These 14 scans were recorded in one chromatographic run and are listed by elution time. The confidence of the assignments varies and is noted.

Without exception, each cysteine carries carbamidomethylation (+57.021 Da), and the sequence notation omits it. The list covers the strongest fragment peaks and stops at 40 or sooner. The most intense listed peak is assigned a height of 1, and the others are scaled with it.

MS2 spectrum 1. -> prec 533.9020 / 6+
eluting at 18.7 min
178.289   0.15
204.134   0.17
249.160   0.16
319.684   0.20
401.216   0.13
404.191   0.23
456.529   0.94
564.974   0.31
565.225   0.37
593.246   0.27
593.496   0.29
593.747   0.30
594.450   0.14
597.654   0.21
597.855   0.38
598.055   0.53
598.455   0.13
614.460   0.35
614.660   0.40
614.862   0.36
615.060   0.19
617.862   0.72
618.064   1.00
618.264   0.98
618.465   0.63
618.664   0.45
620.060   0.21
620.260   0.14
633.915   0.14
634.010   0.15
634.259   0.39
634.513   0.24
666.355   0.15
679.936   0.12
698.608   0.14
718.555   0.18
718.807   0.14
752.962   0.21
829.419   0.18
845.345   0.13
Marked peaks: y2 204.134, y7++ 404.191, y11+++ 456.529, y16+++ 633.915, y18+++ 698.608, y19+++ 752.962, b6 666.355, b7 829.419
Potential peptides:
#1 LTNHSLYLYGHCAEGDCREDEHAHEGK - 90%
Molecular formula: C133H196N42O47S2
Error: +0.1 ppm
Bond coverage: 8 of 26
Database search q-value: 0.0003

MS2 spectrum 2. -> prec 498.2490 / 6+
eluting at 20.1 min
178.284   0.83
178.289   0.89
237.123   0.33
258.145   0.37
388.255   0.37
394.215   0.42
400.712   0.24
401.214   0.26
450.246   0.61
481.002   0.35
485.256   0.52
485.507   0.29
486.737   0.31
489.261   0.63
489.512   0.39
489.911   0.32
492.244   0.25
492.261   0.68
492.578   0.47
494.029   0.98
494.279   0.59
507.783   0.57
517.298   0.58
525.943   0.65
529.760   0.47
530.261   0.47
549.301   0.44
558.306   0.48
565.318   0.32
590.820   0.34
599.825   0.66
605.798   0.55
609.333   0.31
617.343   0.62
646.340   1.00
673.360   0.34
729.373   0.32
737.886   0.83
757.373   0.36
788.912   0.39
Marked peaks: y4 450.246, y13++ 737.886, y13+++ 492.261, y14+++ 525.943, b7++ 400.712, b10++ 529.760, y13-NH3++ 729.373, b9-H2O++ 492.244, b10++ isotope 530.261
Potential peptides:
#1 HAVIHNQSNGSTYTPLQHIHNGQGAFR - 60%

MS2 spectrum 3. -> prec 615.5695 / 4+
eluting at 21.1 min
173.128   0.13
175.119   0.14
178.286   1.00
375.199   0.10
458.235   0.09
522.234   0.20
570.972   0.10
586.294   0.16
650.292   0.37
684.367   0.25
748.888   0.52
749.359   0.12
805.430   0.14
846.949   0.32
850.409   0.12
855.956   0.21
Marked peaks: y1 175.119, y3 375.199, y4 522.234, y5 650.292, y6 749.359, y7 850.409, b13++ 684.367, b14++ 748.888, b15++ 805.430, b16++ 855.956, b16+++ 570.972, y4-CH4SO 458.235, y5-CH4SO 586.294, b16-H2O++ 846.949
Potential peptides:
#1 AVIKGETATRPQDEITVQM(ox)AER - 90%
Molecular formula: C102H175N31O37S
Error: +0.1 ppm
Bond coverage: 8 of 21
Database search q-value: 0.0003

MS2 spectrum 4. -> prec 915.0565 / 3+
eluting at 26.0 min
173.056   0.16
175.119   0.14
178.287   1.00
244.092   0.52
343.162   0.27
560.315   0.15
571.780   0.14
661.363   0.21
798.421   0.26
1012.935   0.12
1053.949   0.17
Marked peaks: y1 175.119, y5 560.315, y6 661.363, y7 798.421, y10++ 571.780, b2 173.056, b3 244.092, b4 343.162
Potential peptides:
#1 DGAVMVM(ox)SYGNSEEDSQEHTGSQLR - 60%
#2 DGAVM(ox)VMSYGNSEEDSQEHTGSQLR - 30%
The doubt is over which residue is modified.

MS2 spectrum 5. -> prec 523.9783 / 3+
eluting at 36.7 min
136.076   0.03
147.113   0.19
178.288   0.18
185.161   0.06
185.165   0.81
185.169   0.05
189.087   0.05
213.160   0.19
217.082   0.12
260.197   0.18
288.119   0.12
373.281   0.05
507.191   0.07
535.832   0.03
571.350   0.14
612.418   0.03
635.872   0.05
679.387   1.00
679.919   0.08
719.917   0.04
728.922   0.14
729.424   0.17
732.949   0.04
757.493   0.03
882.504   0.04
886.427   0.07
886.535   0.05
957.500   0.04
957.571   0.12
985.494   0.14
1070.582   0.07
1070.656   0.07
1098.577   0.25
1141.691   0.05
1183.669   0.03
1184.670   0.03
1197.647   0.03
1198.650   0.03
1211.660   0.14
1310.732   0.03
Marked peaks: y1 147.113, y2 260.197, y3 373.281, y6 757.493, y7 886.535, y8 957.571, y9 1070.656, y9++ 535.832, y10 1141.691, y10++ 571.350, y11++ 635.872, y12++ 679.387, y13++ 728.922, b2 213.160, b10 1098.577, b11 1197.647, b12 1310.732, y13-H2O++ 719.917, a2 185.165, a10 1070.582, int. SE-CO 189.087, int. SE 217.082, int. SEA 288.119, y13++ isotope 729.424, b11 isotope 1198.650
Potential peptides:
#1 LVSEALAEREVLLK - 99%
Molecular formula: C70H124N18O22
Error: -0.4 ppm
Bond coverage: 12 of 13
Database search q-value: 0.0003

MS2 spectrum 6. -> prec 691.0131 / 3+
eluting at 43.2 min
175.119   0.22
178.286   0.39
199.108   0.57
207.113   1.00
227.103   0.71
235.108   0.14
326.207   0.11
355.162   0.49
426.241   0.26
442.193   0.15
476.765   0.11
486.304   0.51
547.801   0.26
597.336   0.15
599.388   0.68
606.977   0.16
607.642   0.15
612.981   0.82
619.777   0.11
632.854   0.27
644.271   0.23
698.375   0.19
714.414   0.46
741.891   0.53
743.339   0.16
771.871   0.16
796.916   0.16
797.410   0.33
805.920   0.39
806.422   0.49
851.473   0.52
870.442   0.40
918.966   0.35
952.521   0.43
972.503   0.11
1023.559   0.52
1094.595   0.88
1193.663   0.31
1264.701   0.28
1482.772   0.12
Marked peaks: y1 175.119, y4 486.304, y5 599.388, y6 714.414, y7 851.473, y7++ 426.241, y8 952.521, y8++ 476.765, y9 1023.559, y10 1094.595, y10++ 547.801, y11 1193.663, y11++ 597.336, y12 1264.701, y12++ 632.854, y13++ 698.375, y14 1482.772, y14++ 741.891, y15++ 805.920, y16++ 870.442, y17++ 918.966, y17+++ 612.981, b2 235.108, y15-H2O++ 796.916, y15-NH3++ 797.410, a2 207.113, int. PT 199.108, int. PE 227.103, int. PEQ 355.162, int. PEQS 442.193, int. PEQSMA 644.271, y15++ isotope 806.422
Potential peptides:
#1 AYPEQSMAVAATHDLPTLR - 99%
Molecular formula: C90H143N25O29S
Error: -1.4 ppm
Bond coverage: 15 of 18
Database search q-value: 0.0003

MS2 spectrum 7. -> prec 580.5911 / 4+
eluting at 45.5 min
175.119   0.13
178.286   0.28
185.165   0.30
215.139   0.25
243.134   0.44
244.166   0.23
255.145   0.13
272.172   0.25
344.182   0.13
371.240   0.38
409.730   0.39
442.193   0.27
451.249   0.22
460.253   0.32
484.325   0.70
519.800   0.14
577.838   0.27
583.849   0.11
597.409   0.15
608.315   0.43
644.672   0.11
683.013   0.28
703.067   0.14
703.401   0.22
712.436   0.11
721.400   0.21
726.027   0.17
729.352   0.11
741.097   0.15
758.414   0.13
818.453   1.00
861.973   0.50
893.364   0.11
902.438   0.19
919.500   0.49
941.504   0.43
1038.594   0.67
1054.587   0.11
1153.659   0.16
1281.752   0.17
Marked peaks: y1 175.119, y2 272.172, y3 371.240, y4 484.325, y5 597.409, y6 712.436, y10 1038.594, y10++ 519.800, y11++ 583.849, y20+++ 703.067, b9 941.504, b11 1153.659, b12 1281.752, b17++ 861.973, y2-NH3 255.145, a2 185.165, int. PGTAD 442.193, y20+++ isotope 703.401
Potential peptides:
#1 VLGRVTAEDVLKPGTADILVPR - 90%
Molecular formula: C103H179N29O31
Error: +1.3 ppm
Bond coverage: 10 of 21
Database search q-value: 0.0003

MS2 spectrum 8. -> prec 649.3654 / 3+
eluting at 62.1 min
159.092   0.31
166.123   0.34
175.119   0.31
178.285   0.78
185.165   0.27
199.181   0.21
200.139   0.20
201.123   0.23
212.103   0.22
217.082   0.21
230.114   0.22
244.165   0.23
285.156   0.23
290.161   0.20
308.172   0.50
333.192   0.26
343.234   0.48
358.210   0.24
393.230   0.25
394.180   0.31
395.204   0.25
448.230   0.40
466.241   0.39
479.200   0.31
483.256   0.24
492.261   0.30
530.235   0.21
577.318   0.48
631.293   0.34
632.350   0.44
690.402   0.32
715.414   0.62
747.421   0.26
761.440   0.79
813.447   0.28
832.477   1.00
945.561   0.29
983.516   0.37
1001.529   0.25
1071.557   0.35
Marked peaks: y5 577.318, y6 690.402, y7 761.440, y8 832.477, y9 945.561, b2 230.114, b8 813.447, b10 1001.529, b2-H2O 212.103, b5-NH3 483.256, b10-H2O 983.516, b10-H2O++ 492.261
Potential peptides:
#1 TQAKAALESTLAAITESLK - 90%
Molecular formula: C84H148N22O30
Error: +0.6 ppm
Bond coverage: 7 of 18
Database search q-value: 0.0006

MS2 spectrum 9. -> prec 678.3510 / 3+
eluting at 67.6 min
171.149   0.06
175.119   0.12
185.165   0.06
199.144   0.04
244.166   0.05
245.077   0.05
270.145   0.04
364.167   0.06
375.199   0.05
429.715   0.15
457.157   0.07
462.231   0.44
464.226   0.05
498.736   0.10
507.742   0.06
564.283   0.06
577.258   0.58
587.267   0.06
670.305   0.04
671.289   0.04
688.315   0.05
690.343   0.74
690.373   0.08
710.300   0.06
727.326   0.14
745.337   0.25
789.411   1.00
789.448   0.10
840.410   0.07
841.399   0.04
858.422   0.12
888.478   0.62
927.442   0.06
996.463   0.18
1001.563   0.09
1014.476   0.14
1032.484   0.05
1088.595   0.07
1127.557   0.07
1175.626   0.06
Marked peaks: y1 175.119, y3 375.199, y4 462.231, y5 577.258, y6 690.343, y7 789.411, y8 888.478, y9 1001.563, y10 1088.595, y11 1175.626, b5 587.267, b6 688.315, b7 745.337, b8 858.422, b10 1032.484, b4-NH3 457.157, b6-H2O 670.305, b6-NH3 671.289, b7-H2O 727.326, b8-H2O 840.410, b8-NH3 841.399, b9-H2O 927.442, b10-H2O 1014.476, b11-H2O 1127.557, int. VV-CO 171.149, int. VV 199.144, int. DE 245.077
Potential peptides:
#1 QTDELTGLSSLVVLDSAER - 99%
Molecular formula: C85H145N23O34
Error: -0.6 ppm
Bond coverage: 13 of 18
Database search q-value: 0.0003

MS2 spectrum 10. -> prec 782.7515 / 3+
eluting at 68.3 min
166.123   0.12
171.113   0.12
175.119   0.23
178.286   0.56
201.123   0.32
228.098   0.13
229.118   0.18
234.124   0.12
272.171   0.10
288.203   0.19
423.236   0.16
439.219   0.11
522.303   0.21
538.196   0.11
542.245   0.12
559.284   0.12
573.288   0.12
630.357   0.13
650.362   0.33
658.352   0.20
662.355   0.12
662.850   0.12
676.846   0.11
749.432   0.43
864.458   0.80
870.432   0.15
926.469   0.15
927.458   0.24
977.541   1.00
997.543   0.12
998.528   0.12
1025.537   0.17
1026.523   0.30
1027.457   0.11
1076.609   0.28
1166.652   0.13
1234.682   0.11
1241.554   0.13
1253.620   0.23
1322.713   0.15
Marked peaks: y1 175.119, y3 423.236, y4 522.303, y5 650.362, y6 749.432, y7 864.458, y8 977.541, y9 1076.609, y11 1234.682, b5 559.284, b6 658.352, b9 926.469, b10 1025.537, b13-NH3 1253.620, b14-NH3++ 676.846, a6 630.357, a10 997.543, int. SL 201.123, int. ID 229.118
Potential peptides:
#1 DSSLRVPNGVSGTVIDVQVFTR - 99%
Molecular formula: C101H168N30O34
Error: -0.5 ppm
Bond coverage: 13 of 21
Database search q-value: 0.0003

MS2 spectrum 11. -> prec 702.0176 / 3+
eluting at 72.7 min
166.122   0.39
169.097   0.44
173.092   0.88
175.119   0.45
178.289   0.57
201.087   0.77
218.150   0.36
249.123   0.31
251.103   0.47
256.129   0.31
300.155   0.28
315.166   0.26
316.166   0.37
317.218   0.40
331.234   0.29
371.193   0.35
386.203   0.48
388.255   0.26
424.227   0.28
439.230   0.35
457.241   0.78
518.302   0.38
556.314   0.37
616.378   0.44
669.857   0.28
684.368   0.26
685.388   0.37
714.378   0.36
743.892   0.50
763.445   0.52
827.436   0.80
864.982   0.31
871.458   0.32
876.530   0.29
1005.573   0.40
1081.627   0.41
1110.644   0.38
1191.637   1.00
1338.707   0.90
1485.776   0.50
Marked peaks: y5 616.378, y6 763.445, y7 876.530, y8 1005.573, y10 1191.637, y11 1338.707, y11++ 669.857, y12 1485.776, y14++ 827.436, b2 201.087, a2 173.092, int. SPA 256.129, int. PAF 316.166
Potential peptides:
#1 AEYSPAFFGEELFAELRK - 99%
Molecular formula: C99H142N22O29
Error: -0.2 ppm
Bond coverage: 9 of 17
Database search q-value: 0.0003

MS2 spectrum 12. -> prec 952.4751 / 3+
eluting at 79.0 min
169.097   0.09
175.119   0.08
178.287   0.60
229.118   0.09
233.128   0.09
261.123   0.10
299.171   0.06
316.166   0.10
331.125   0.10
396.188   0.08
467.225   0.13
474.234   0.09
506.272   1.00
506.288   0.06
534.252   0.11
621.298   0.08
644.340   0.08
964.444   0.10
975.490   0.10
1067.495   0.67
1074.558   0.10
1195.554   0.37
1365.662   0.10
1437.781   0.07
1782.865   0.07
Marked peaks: y1 175.119, y4 506.272, y5 621.298, y8 1067.495, y8++ 534.252, y10 1195.554, y12 1365.662, b9 975.490, b10 1074.558, int. PA 169.097, int. PY-CO 233.128, int. PY 261.123, int. GLGA 299.171, int. PAF 316.166, int. PAFTG 474.234
Potential peptides:
#1 VQNTNGVYVVPAFTGLGAPYWDPYAR - 90%
Molecular formula: C134H191N33O37
Error: -1.5 ppm
Bond coverage: 8 of 25
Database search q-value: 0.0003

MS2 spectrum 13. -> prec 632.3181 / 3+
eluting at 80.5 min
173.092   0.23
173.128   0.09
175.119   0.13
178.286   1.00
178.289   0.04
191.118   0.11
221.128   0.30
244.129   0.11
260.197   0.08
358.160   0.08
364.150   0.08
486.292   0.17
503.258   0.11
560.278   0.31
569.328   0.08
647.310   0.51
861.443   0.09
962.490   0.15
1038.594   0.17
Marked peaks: y6 503.258, y7 560.278, y8 647.310, y10 861.443, y11 962.490, b3 364.150, a2 221.128, int. LDE 358.160
Potential peptides:
#1 TFDLDELVTTLSGGNGAGK - 90%
Molecular formula: C81H131N21O31
Error: +0.3 ppm
Bond coverage: 6 of 18
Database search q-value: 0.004

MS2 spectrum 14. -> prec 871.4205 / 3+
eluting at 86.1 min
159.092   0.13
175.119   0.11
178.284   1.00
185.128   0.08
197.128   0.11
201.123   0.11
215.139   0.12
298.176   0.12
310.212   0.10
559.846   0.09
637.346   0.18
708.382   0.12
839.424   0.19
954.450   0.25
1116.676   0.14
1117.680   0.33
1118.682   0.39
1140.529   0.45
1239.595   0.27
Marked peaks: y1 175.119, y4 637.346, y5 708.382, y6 839.424, y7 954.450, y8 1140.529, y9 1239.595, b3-H2O 298.176, int. LA 185.128, int. TL-H2O 197.128, int. TL 215.139, Imm-W 159.092
Potential peptides:
#1 TTLAGDTLDNSNGIVWDMAWLYR - 90%
Molecular formula: C116H174N30O37S
Error: +0.8 ppm
Bond coverage: 7 of 22
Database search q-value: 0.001

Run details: The sample was prepared from Escherichia coli. The study develops and validates false-discovery-rate estimation for protein-protein interactions identified by crosslinking mass spectrometry in E. coli. In this dataset, complexes affinity-purified from E. coli K12 strains with endogenously SPA-tagged RpoB, NusG or YacL were crosslinked with the photoactivatable crosslinker sulfo-SDA. Crosslinked peptides were separated by size exclusion and acquired per fraction in duplicate injections to map the binding site of YacL on RNA polymerase. Recorded for this sample: run type: fraction series; strain: K12; material: affinity pull-down eluate from cell lysate; genotype: SPA-tagged yacL; treatment: anti-FLAG pull-down, bait YacL; extract: sulfo-SDA crosslinked tryptic peptides, peptide size exclusion fraction; fraction: SEC fraction 08. The peptides result from digestion with trypsin. Instrument: Orbitrap Fusion Lumos.